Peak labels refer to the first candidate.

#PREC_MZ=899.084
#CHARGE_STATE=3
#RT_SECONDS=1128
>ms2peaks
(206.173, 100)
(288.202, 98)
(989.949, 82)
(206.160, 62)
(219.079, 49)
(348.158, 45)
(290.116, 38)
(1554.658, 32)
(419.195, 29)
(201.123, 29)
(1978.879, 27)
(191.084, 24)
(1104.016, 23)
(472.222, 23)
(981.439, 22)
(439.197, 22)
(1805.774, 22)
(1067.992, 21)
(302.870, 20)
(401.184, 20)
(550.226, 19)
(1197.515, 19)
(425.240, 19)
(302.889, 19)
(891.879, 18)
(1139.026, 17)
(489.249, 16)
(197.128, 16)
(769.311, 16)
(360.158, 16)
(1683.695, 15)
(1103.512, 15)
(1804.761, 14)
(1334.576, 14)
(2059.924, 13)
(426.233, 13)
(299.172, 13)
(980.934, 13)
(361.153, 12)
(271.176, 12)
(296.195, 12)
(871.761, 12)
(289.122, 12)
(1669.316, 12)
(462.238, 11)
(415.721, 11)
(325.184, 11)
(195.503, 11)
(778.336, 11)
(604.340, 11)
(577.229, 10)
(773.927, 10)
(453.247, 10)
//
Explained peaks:
288.202: y2 +LR
439.197: y3 +C(+47.98)
769.311: y6 +SDQ
1197.515: y10
1334.576: y11 +H
1554.658: y13 +GY
1683.695: y14 +E
891.879: y15 2+ +V
1978.879: y17 +PV
989.949: y17 2+
1067.992: y19 2+ +GV
1103.512: y20 2+ +A
1139.026: y21 2+ +A
201.123: b2 +SI
348.158: b3 +M(+15.99)
419.195: b4 +A
271.176: y2-NH3
550.226: y4-NH3
980.934: y17-H2O 2+
981.439: y17-NH3 2+
2059.924: y18-H2O
401.184: b4-H2O
426.233: b5-CH4SO
472.222: b5-H2O
191.084: int. M(+15.99)A-CO
197.128: int. VP
219.079: int. M(+15.99)A
290.116: int. M(+15.99)AA
296.195: int. VPV
299.172: int. AAGV
325.184: int. AGVP
361.153: int. M(+15.99)AAA
425.240: int. PVVE
1104.016: y20 2+ isotope
Ranking:
- SIM(+15.99)AAAGVPVVEGYHGKDQSDQC(+47.98)LR (confidence 0.90)
Modifications: oxidation on M3 and trioxidation on C23
Matched intensity: 69%
Bonds covered: 14 of 24
Protein's organism: Mus musculus
Residues the ladder does not order: S1-I2, G7-V8, P9-V10, G13-Y14, G16-Q19, S20-Q22, L24-R25

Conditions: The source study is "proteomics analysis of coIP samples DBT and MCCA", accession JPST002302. Species of origin: Mus musculus. Experimental condition: treatment: anti-MCCA antibody pull-down. Protease: trypsin. Measured on Q Exactive (HCD).